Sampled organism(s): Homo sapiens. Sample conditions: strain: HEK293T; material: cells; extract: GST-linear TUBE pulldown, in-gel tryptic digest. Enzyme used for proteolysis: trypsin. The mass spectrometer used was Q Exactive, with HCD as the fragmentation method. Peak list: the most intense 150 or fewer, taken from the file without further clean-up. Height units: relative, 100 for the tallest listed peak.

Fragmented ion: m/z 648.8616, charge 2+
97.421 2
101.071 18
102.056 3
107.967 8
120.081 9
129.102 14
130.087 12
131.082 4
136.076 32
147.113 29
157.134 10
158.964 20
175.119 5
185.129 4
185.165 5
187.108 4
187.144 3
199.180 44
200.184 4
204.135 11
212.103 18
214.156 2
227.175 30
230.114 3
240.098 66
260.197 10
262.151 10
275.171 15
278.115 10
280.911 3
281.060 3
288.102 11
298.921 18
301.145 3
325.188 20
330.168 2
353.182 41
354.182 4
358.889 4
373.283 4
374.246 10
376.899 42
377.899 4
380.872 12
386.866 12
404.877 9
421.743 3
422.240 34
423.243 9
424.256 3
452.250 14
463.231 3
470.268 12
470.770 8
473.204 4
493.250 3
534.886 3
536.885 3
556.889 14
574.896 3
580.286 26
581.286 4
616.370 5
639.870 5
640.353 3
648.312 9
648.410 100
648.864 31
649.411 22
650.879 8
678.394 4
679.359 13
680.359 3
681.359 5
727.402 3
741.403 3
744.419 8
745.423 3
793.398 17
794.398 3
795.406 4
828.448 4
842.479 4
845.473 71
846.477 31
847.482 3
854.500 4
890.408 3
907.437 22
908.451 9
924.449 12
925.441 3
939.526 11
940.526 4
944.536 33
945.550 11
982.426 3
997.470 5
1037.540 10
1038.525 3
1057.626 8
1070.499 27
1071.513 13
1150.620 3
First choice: QE[Dehydrated]LVTQNELLK
How sure: 90%
Chemical formula: C57H97N15O19 | Monoisotopic mass: 1295.7085 Da | Mass error: +0.1 ppm | Intensity explained: 38% | Backbone bonds with an ion: 9 of 10 | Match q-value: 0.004 | Protein match: TNFAIP3-interacting protein 1 (TNIP1, Q15025) | Position in protein: 453-463 | Taxon: Homo sapiens
Fragment assignments:
101.071  a_1
102.056  imm(E)
129.102  y_1-H2O
130.087  y_1-NH3
147.113  y_1
212.103  a_2
240.098  b_2
260.197  y_2
325.188  a_3
353.182  b_3
354.182  b_3 iso1
373.283  y_3
424.256  a_4
452.250  b_4
616.370  y_5
640.353  precursor-NH3²⁺
648.864  precursor²⁺
681.359  b_6
727.402  y_6-NH3
744.419  y_6
745.423  y_6 iso1
795.406  b_7
828.448  y_7-NH3
845.473  y_7
846.477  y_7 iso1
847.482  y_7 iso2
924.449  b_8
944.536  y_8
1037.540  b_9
1057.626  y_9
1150.620  b_10